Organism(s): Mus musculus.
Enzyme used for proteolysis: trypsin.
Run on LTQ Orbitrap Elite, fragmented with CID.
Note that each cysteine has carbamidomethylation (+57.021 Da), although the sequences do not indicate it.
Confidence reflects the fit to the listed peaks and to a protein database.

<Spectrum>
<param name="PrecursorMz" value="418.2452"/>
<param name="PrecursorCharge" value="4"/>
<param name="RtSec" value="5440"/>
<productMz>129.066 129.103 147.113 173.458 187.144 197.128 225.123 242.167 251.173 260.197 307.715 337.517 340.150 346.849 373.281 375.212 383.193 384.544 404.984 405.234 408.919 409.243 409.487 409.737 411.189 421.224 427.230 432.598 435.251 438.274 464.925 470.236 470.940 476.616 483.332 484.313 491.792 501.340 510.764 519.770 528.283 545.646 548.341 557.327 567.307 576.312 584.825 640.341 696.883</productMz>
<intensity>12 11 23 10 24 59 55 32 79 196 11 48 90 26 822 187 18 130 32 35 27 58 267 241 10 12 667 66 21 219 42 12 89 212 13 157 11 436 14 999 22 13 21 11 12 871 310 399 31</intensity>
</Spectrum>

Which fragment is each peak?
ion	m/z
y(1)	147.113
y(2)	260.197
y(3)	373.281
y(3)^2	187.144
y(4)	501.340
y(4)^2	251.173
y(5)^2	307.715
y(11)^3	438.274
y(12)^3	476.616
y(1)-18	129.103
y(4)-18	483.332
y(4)-17	484.313
b(2)-18	225.123
b(3)-18	340.150
b(4)-18	411.189
b(8)-18^2	470.236
b(9)-18^2	519.770
b(10)-18^2	576.312
b(11)-18^2	640.341
b(12)-18^2	696.883
p^3	557.327

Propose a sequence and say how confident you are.
ELDASRREVIQILK, probability 0.99

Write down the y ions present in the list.
y1, y2, y3, y4, y5, y11 and y12.

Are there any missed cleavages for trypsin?
Missed cleavages: 2; C-terminal to R6 and R7.

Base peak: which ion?
The peak at m/z 519.770 is assigned to b(9)-18^2, which represents the first 9 residues (ELDASRREV), charge 2+ after loss of water.